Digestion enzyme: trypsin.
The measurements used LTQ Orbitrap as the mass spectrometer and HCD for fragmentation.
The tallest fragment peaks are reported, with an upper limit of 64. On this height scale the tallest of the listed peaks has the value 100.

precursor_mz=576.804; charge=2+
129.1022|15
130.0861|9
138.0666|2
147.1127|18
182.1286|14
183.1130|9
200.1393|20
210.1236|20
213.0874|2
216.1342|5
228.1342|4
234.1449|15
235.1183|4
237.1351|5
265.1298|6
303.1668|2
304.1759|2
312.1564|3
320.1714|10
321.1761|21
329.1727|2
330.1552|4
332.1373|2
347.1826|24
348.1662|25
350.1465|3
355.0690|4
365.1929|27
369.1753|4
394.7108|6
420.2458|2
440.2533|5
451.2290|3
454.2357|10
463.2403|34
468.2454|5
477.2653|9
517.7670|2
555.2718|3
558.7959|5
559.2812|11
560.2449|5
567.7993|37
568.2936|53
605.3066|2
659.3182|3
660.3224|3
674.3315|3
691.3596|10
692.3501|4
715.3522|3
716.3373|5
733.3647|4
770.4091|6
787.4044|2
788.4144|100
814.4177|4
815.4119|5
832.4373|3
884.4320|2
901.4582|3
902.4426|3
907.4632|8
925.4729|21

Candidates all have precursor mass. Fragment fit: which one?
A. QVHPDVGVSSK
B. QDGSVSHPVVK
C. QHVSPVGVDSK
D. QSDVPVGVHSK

QVHPDVGVSSK (A). b and y ions that find a matching peak: 14 for A, 1 for B, 5 for C and 2 for D.

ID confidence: 0.99
Annotated peaks: 129.10 y1-18; 130.09 y1-17; 147.11 y1; 200.14 a2; 210.12 b2-18; 213.09 internal-PD; 216.13 y2-18; 228.13 b2; 234.14 y2; 235.12 internal-HP; 237.14 internal-VH; 303.17 y3-18; 312.16 internal-PDV; 321.18 y3; 347.18 b3-18; 348.17 b3-17; 350.15 internal-HPD; 365.19 b3; 369.18 internal-PDVG; 394.71 y8^2; 420.25 y4; 451.23 b9-18^2; 454.24 y9-18^2; 463.24 y9^2; 468.25 internal-PDVGV; 477.27 y5; 560.24 b5-17; 567.80 precursor-18^2; 568.29 precursor-17^2; 659.32 b6-17; 674.33 y7-17; 691.36 y7; 715.35 b7-18; 716.34 b7-17; 733.36 b7; 770.41 y8-18; 788.41 y8; 814.42 b8-18; 815.41 b8-17; 832.44 b8; 901.46 b9-18; 902.44 b9-17; 907.46 y9-18; 925.47 y9